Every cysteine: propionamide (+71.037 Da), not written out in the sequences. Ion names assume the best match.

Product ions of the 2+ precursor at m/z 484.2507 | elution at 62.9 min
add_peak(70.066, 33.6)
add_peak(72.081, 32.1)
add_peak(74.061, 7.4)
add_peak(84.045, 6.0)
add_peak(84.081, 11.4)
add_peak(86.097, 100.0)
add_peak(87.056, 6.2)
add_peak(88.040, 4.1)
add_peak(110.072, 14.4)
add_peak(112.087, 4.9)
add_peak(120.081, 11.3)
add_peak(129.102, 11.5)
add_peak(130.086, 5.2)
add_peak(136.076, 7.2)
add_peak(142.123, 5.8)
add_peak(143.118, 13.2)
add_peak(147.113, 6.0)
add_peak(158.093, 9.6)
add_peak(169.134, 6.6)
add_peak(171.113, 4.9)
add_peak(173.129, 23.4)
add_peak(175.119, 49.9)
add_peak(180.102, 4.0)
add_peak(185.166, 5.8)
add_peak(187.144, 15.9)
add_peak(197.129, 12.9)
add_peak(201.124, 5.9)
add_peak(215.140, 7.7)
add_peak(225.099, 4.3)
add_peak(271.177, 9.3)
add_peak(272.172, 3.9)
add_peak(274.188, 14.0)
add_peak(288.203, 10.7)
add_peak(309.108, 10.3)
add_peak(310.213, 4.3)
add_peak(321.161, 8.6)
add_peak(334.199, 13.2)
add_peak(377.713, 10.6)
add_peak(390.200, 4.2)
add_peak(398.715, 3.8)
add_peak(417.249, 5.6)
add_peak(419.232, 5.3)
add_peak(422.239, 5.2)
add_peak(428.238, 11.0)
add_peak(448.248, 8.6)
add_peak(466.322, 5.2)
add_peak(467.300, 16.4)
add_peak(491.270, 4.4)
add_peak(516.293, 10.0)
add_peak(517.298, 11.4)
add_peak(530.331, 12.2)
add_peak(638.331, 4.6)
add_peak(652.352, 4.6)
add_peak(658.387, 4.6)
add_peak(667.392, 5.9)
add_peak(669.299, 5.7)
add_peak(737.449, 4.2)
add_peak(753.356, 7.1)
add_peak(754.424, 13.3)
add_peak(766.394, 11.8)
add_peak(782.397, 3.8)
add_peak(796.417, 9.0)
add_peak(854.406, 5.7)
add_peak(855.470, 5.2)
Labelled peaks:
147.113: y1 +K
321.161: y2 +C
491.270: y4 +GL
638.331: y5 +F
753.356: y6 +D
854.406: y7 +T
215.140: b2 +IT
129.102: y1-H2O
130.086: y1-NH3
197.129: b2-H2O
187.144: a2
74.061: T immonium
84.081: K-NH3 immonium
86.097: L/I immonium
88.040: D immonium
120.081: F immonium
Putative peptide: ITDFGLCK
Match probability: 95%
Next best: LTDFGLCK (5%)
Modified residues: only the fixed ones
Calculated mass: 966.4845 Da
Explained intensity: 32%
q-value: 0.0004
Order not shown by the fragments: G5-L6

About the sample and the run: Organism of origin: Homo sapiens. Experimental condition: material: anti-Flag immunoprecipitate from whole-cell lysate; extract: Flag affinity pull-down, SDS-PAGE gel bands. The protein sample was treated with trypsin for digestion. The measurements used Q Exactive HF as the mass spectrometer and HCD for fragmentation.